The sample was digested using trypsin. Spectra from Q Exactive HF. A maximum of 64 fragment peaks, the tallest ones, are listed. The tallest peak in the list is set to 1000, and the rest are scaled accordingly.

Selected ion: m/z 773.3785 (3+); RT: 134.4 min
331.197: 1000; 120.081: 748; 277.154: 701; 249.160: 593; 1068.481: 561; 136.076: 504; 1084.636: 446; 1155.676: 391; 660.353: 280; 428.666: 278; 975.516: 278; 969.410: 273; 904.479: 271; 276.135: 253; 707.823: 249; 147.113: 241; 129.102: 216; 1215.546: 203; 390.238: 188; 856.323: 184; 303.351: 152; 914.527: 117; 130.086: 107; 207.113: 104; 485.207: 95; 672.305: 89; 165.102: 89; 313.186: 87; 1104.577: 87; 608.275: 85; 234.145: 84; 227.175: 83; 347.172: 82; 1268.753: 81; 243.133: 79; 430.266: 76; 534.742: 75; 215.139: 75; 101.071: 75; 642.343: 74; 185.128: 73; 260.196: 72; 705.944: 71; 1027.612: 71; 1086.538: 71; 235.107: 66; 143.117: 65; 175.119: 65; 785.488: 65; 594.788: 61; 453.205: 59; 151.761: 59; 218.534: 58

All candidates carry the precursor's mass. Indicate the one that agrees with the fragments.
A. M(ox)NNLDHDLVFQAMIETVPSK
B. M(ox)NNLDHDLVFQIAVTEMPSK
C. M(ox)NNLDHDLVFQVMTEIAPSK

Answer A: M(ox)NNLDHDLVFQAMIETVPSK. The matched b and y ions number 17 for A, 13 for B and 13 for C.

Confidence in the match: very strong, 99%
Assignments: 101.071 -> imm Q, 120.081 -> imm F, 129.102 -> y1-H2O, 130.086 -> y1-NH3, 147.113 -> y1, 215.139 -> internal-IE-CO, 234.145 -> y2, 243.133 -> internal-IE, 276.135 -> internal-FQ, 313.186 -> y3-H2O, 331.197 -> y3, 347.172 -> internal-FQA, 428.666 -> b7 2+, 430.266 -> y4, 485.207 -> b8 2+, 534.742 -> b9 2+, 608.275 -> b10 2+, 642.343 -> y6-H2O, 660.353 -> y6, 672.305 -> b11 2+, 707.823 -> b12 2+, 856.323 -> b7, 904.479 -> y8, 969.410 -> b8, 975.516 -> y9, 1068.481 -> b9, 1215.546 -> b10